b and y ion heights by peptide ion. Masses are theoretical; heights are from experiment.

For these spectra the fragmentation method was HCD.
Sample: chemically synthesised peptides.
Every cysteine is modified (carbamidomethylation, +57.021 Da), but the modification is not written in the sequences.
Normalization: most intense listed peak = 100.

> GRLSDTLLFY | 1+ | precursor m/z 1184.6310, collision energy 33
214.130 7% "b2"
529.273 100% "b5"
630.321 7% "b6"
743.405 9% "b7"
856.489 14% "b8"
1003.557 16% "b9"

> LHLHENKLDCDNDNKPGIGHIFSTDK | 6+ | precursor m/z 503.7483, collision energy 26
147.113 18% "y1"
251.150 32% "b2"
262.140 7% "y2"
355.690 6% "y6²⁺"
363.187 2% "y3"
364.234 6% "b3"
367.533 10% "b9³⁺"
391.208 31% "y11³⁺"
420.877 3% "b10³⁺"
424.219 4% "y7²⁺"
433.907 4% "y12³⁺"
436.741 6% "b7²⁺"
450.219 26% "y4"
452.730 8% "y8²⁺"
459.219 6% "b11³⁺"
471.921 26% "y13³⁺"
493.283 4% "b8²⁺"
497.233 4% "b12³⁺"
501.293 4% "b4"
510.263 10% "y14³⁺"
535.576 25% "b13³⁺"
537.783 11% "y10²⁺"
548.278 10% "y15³⁺"
550.796 6% "b9²⁺"
573.590 5% "b14³⁺"
586.309 100% "y11²⁺"
586.620 6% "y16³⁺"
597.288 46% "y5"
630.811 3% "b10²⁺"
639.964 6% "y17³⁺"
650.356 5% "y12²⁺"
688.325 10% "b11²⁺"
707.378 4% "y13²⁺"
710.372 10% "y6"
724.348 6% "b19³⁺"
744.379 3% "b6"
745.346 5% "b12²⁺"
770.034 3% "b20³⁺"
802.860 11% "b13²⁺"
859.881 3% "b14²⁺"
904.452 3% "y8"

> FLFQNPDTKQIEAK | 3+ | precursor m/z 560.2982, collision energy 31
147.113 9% "y1"
218.150 22% "y2"
261.160 37% "b2"
347.193 6% "y3"
358.719 1% "y6²⁺"
408.228 2% "b3"
409.243 14% "y7²⁺"
460.277 4% "y4"
466.756 2% "y8²⁺"
515.282 21% "y9²⁺"
536.287 1% "b4"
546.280 1% "b9²⁺"
572.304 31% "y10²⁺"
588.335 8% "y5"
610.309 1% "b10²⁺"
636.333 16% "y11²⁺"
650.330 2% "b5"
709.867 100% "y12²⁺"
716.430 3% "y6"
766.409 21% "y13²⁺"
817.478 7% "y7"
862.409 1% "b7"
932.505 3% "y8"
1029.557 34% "y9"
1143.600 15% "y10"
1271.659 1% "y11"

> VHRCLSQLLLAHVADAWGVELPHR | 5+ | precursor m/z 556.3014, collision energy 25
175.119 8% "y1"
205.119 20% "y3²⁺"
237.135 4% "b2"
261.661 9% "y4²⁺"
312.178 4% "y2"
326.182 9% "y5²⁺"
375.716 7% "y6²⁺"
377.195 3% "b6²⁺"
404.227 4% "y7²⁺"
409.231 100% "y3"
441.224 7% "b7²⁺"
476.935 13% "b12³⁺"
497.267 3% "y8²⁺"
497.766 10% "b8²⁺"
509.957 5% "b13³⁺"
522.315 19% "y4"
532.785 4% "y9²⁺"
533.636 3% "b14³⁺"
554.308 8% "b9²⁺"
557.630 10% "y15³⁺"
571.979 13% "b15³⁺"
595.325 3% "y16³⁺"
595.658 17% "b16³⁺"
610.850 7% "b10²⁺"
625.817 10% "y11²⁺"
646.369 5% "b11²⁺"
651.357 45% "y5"
657.684 4% "b17³⁺"
666.350 3% "b5"
675.352 7% "y12²⁺"
676.691 30% "b18³⁺"
750.426 8% "y6"
764.432 4% "b13²⁺"
807.447 9% "y7"
857.464 8% "b15²⁺"
892.983 29% "b16²⁺"
893.475 23% "y23³⁺"
986.023 6% "b17²⁺"
1014.533 36% "b18²⁺"
1064.068 4% "b19²⁺"
1064.564 9% "y9"